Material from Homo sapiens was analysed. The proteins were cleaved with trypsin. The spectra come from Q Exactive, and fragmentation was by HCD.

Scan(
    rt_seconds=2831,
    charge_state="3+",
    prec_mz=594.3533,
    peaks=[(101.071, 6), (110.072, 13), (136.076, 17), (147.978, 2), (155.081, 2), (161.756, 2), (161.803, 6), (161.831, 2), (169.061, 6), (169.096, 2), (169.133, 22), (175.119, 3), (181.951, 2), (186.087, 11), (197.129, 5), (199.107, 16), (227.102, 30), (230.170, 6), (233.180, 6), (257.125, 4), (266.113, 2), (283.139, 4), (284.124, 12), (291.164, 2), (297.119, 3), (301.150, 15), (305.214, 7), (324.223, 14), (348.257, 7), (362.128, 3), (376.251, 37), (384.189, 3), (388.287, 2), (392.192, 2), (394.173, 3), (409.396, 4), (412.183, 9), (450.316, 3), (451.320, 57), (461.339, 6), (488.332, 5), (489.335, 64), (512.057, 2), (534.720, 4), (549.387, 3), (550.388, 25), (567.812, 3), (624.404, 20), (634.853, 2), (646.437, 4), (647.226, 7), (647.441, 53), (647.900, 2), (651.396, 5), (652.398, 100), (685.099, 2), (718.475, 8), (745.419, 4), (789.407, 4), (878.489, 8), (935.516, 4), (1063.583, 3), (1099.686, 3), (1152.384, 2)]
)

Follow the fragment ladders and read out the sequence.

Neutral precursor mass: 1780.038 Da, from m/z 594.3533 at charge 3+.

y ladder, starting at 19.018 for water plus a proton, read from the C-terminus:
y1 451.320: +432.302 = K(+304.21)
y2 550.388: +99.068 = V
y3 647.441: +97.053 = P
y4 718.475: +71.034 = A
Delta (MH+ - last y): 1062.57 = a gap (residues unknown)

b ions: N-terminus first, starting mass one proton (1.007):
b1 376.251: +375.244 = A with the terminal +304.21
b2 489.335: +113.084 = L/I
b3 652.398: +163.063 = Y
b5 878.489: +226.091 = a gap, perhaps E + P
b6 935.516: +57.027 = G

Across the two ladders, b 935.516 to the complement of y 718.475: 128.06 = Q

Together the steps give (+304.21)-ALY{226.091}GQAPVK(+304.21), with each open stretch written as its mass. L = Leu or Ile.

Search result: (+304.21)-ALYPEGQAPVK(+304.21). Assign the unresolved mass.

PE accounts for the 226.091 gap (calc. 226.095).
The peptide's calculated mass is 1780.038 Da.

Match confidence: 99%
Assigned peaks:
  652.398 b(3)+
  489.335 b(2)+
  451.320 y(1)+
  647.441 y(3)+
  376.251 b(1)+
  227.102 internal-PE
  550.388 y(2)+
  169.133 internal-PV-CO
  624.404 a(3)+
  136.076 imm(Y)
  199.107 internal-PE-CO
  324.223 y(3)++
  284.124 internal-PEG
  186.087 internal-GQ
  412.183 internal-PEGQ
  878.489 b(5)+
  718.475 y(4)+
  305.214 whole tag
  348.257 a(1)+
  461.339 a(2)+
  101.071 imm(Q)
  197.129 internal-PV
  257.125 internal-GQA
  935.516 b(6)+
  266.113 internal-PEG-H2O
  169.096 internal-AP